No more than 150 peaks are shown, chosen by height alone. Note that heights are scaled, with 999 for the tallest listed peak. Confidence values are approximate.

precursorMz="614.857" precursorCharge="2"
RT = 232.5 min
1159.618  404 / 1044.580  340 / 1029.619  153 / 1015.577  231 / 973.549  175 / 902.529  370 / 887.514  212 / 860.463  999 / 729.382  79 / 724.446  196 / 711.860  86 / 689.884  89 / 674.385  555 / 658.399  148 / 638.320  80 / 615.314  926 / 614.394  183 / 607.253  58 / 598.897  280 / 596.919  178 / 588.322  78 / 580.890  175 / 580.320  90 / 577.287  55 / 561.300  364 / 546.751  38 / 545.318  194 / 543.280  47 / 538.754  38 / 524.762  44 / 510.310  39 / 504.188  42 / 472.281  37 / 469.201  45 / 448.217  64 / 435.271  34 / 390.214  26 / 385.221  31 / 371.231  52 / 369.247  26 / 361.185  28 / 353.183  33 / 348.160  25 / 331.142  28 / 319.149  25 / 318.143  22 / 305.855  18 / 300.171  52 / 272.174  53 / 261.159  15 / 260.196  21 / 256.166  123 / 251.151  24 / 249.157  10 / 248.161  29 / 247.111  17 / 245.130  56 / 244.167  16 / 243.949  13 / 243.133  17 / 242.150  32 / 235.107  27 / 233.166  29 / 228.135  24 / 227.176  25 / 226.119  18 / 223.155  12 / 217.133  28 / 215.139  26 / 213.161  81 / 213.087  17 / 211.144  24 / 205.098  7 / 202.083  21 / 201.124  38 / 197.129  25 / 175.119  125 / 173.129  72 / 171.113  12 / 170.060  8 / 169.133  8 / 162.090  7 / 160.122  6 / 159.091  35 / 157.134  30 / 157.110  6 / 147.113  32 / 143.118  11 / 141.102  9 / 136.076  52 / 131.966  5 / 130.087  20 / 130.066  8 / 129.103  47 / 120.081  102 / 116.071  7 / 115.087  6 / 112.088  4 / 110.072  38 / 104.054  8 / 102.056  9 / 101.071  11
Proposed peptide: LAALWILSADR
Assignment confidence: 0.99
Competing matches: none close
Modified residues: none
Formula: C57H93N15O15
Monoisotopic mass: 1227.6976 Da
Intensity explained: 32%
Backbone bonds with an ion: 8 of 10
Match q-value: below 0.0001
Source protein: U3 small nucleolar RNA-associated protein 6 protein (BN1205_056780, B9QIX5)
Protein positions: 209-219
Taxon: Toxoplasma gondii
Annotation: immonium R-NH3 (112.088), y(1)-H2O (157.110), a(2) (157.134), immonium W (159.091), y(1) (175.119), b(3) (256.166), y(3) (361.185), b(4) (369.247), y(4) (448.217), y(5) (561.300), y(6) (674.385), y(7) (860.463), y(8) (973.549), y(9) (1044.580)

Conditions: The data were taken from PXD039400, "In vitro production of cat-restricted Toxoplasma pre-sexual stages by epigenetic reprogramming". Species in the dataset: Homo sapiens and Toxoplasma gondii RH. Experimental condition: strain: RH AP2XII-1 mAID / AP2XI-2 mAID; material: infected human foreskin fibroblast cells; genotype: AP2XII-1 and AP2XI-2 conditional double knockdown (auxin-inducible degron); treatment: indole-3-acetic acid (AP2 depletion); time: 48 h; medium: DMEM with 10% fetal bovine serum. The sample was digested using trypsin. Mass spectrometer: Q Exactive HF.